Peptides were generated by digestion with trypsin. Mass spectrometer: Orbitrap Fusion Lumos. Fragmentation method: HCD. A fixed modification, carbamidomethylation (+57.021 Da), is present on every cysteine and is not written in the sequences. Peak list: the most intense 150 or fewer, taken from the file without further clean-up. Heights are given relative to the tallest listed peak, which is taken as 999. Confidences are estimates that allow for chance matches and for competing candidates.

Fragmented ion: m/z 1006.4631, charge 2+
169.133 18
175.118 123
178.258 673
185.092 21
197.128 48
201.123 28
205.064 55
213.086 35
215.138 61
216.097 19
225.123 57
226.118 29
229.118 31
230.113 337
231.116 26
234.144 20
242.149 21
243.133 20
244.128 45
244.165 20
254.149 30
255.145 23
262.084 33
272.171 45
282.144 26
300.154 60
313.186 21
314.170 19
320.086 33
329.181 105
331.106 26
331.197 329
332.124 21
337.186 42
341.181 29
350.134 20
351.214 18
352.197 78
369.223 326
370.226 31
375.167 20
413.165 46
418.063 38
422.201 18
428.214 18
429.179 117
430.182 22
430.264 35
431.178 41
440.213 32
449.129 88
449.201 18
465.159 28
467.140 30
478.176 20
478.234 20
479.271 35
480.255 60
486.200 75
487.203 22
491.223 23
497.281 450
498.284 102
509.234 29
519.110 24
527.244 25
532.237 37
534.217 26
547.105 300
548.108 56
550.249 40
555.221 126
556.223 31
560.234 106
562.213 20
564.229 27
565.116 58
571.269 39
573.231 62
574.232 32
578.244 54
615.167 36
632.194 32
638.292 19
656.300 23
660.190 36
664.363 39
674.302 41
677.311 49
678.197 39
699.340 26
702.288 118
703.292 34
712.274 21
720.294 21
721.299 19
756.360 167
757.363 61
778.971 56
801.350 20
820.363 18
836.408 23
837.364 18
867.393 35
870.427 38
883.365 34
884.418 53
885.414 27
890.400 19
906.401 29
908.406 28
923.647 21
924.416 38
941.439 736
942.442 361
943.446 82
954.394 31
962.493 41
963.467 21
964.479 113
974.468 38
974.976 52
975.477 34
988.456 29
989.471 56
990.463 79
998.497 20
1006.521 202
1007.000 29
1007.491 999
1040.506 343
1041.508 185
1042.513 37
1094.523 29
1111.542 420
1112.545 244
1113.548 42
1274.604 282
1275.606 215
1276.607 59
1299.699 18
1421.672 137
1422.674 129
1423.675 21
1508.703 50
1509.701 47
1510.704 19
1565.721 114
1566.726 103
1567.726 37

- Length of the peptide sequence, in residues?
  Length: 19 residues.

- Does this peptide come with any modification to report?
  The answer is yes: oxidation on M4.

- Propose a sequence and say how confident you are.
  ELGM[Oxidation]GSFYAVGQGSDQPPR
Assignment confidence: 99%

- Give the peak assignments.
  941.439: y9 | 497.281: y4 | 1111.542: y11 | 942.442: y9 isotope | 1040.506: y10 | 369.223: y3 | 1274.604: y12 | 1112.545: y11 isotope | 1275.606: y12 isotope | 1041.508: y10 isotope | 756.360: y7 | 1421.672: y13 | 1422.674: y13 isotope | 175.118: y1 | 429.179: b4-H2O | 1565.721: y15 | 1566.726: y15 isotope | 498.284: y4 isotope | 943.446: y9 2nd isotope | 352.197: y3-NH3 | 486.200: b5-H2O | 573.231: b6-H2O | 757.363: y7 isotope | 215.138: a2 | 300.154: b3 | 480.255: y4-NH3 | 1276.607: y12 2nd isotope | 225.123: b2-H2O | 205.064: GM[Oxidation] internal | 884.418: y8 | 1508.703: y14 | 1509.701: y14 isotope | 272.171: y2 | 1113.548: y11 2nd isotope | 924.416: y9-NH3 | 1567.726: y15 2nd isotope | 1042.513: y10 2nd isotope | 479.271: y4-H2O | 867.393: y8-NH3 | 883.365: b8-H2O | 262.084: GM[Oxidation]G internal | 440.213: b5-CH4SO | 574.232: b6-H2O isotope | 370.226: y3 isotope | 954.394: b9-H2O | 226.118: QP internal | 1094.523: y11-NH3 | 908.406: b9-CH4SO | 885.414: y8 isotope | 282.144: b3-H2O | 699.340: y6 | 527.244: b6-CH4SO | 255.145: y2-NH3 | 487.203: b5-H2O isotope | 430.182: b4-H2O isotope | 720.294: b7-H2O | 1423.675: y13 2nd isotope | 243.133: b2 | 375.167: LGM[Oxidation]G internal | 721.299: b7-H2O isotope | 1510.704: y14 2nd isotope | 351.214: y3-H2O

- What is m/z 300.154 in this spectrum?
  m/z 300.154 is labelled b3, which refers to the first 3 residues (ELG), charge 1+.

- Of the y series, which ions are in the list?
  y1, y2, y3, y4, y6, y7, y8, y9, y10, y11, y12, y13, y14 and y15.